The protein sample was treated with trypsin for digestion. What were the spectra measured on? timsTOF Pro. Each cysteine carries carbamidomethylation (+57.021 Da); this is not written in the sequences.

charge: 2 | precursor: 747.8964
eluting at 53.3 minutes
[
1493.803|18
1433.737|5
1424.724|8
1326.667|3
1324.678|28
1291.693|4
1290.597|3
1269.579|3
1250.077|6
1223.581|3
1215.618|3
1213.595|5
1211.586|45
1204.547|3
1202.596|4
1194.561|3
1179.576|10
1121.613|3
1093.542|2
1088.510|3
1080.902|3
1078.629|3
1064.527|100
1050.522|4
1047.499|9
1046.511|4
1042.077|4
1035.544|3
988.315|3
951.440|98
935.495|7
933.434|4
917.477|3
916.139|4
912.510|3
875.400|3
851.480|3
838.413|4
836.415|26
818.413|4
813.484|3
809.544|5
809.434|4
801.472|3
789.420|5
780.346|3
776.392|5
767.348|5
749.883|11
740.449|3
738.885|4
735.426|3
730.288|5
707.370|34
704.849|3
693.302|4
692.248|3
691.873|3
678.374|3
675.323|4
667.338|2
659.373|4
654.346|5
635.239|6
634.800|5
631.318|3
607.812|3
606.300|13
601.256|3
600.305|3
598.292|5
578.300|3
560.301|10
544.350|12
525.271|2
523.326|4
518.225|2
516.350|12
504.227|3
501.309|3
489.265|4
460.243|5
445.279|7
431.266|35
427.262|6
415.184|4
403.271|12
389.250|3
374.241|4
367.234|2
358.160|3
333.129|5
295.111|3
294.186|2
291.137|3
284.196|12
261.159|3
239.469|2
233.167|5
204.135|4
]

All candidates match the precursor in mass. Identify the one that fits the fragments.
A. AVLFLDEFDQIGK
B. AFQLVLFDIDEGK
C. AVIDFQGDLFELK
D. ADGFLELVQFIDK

A, AVLFLDEFDQIGK. Matches among the b and y ions: 16 for A, 2 for B, 4 for C and 0 for D.

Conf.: near certain, 99%
Matched peaks:
y2 204.14
LF-CO internal 233.17
LF internal 261.16
b3 284.20
LDE internal 358.16
LFL internal 374.24
a4 403.27
b4 431.27
y4 445.28
b5 544.35
y5 560.30
y10 2+ 606.30
b6 659.37
y6 707.37
precursor-H2O 2+ 738.89
y7-H2O 818.41
y7 836.42
b8-H2O 917.48
y8-H2O 933.43
b8 935.50
y8 951.44
y9-H2O 1046.51
y9-NH3 1047.50
b9 1050.52
y9 1064.53
y10-NH3 1194.56
y10 1211.59
y11 1324.68